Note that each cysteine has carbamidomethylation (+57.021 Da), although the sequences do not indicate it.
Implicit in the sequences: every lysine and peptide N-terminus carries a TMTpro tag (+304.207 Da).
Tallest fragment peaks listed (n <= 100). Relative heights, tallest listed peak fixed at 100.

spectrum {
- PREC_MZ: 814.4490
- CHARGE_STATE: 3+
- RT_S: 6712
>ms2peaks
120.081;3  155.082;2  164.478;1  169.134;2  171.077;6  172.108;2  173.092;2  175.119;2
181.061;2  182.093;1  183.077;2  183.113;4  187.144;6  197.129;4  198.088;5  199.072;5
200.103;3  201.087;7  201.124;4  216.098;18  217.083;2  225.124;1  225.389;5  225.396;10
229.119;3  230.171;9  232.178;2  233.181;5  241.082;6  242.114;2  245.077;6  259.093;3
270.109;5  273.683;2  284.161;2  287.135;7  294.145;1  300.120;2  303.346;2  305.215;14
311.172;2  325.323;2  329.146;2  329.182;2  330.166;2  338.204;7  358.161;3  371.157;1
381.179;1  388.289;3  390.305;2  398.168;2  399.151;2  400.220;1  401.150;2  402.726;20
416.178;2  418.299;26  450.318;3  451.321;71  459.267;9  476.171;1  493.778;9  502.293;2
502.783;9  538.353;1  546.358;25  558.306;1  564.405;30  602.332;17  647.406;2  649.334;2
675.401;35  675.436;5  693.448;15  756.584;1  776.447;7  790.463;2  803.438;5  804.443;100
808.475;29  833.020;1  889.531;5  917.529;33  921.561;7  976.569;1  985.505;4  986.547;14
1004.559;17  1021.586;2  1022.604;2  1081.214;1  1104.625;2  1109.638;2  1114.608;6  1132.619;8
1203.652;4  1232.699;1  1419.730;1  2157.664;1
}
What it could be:
1. LQEELSQAESTIDELK [secure]
Formula: C93[13C]14H179N21[15N]4O38
Monoisotopic mass: 2440.3194 Da
Precursor mass error: +2.4 ppm
Share of listed intensity explained: 75%
Cleavages seen: 15 of 15
Precursor neutral mass: 2440.325 Da
Order not fixed by the main ion series: none
Peak identities: internal-QA-CO = 172.11, internal-AE-CO = 173.09, internal-AE-H2O = 183.08, internal-LS-H2O = 183.11, internal-SQ-H2O = 198.09, internal-ES-H2O = 199.07, internal-QA = 200.10, internal-AE = 201.09, internal-LS = 201.12, internal-SQ = 216.10, internal-ES = 217.08, internal-ID = 229.12, internal-EE-H2O = 241.08, internal-DE = 245.08, internal-EE = 259.09, internal-SQA = 287.14, whole tag = 305.22, internal-LSQ-H2O = 311.17, internal-QAE = 329.15, internal-LSQ = 329.18, internal-ELS = 330.17, internal-IDE = 358.16, a(1) = 390.31, internal-LSQA = 400.22, internal-SQAE = 416.18, b(1) = 418.30, y(1) = 451.32, b(2) = 546.36, y(2) = 564.41, a(3) = 647.41, b(3) = 675.40, y(3)-H2O = 675.44, y(3) = 693.45, a(4) = 776.45, y(4)-H2O = 790.46, b(4) = 804.44, y(4) = 808.48, a(5) = 889.53, b(5) = 917.53, y(5) = 921.56, a(6) = 976.57, b(6)-H2O = 986.55, b(6) = 1004.56, y(6) = 1022.60, a(7) = 1104.63, y(7) = 1109.64, b(7)-H2O = 1114.61, b(7) = 1132.62, b(8) = 1203.65, b(10) = 1419.73

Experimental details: The biological material was derived from Rattus norvegicus. Recorded for this sample: material: whole brain. The protein sample was treated with trypsin for digestion. Instrument used: Orbitrap Fusion. Fragmentation used: HCD.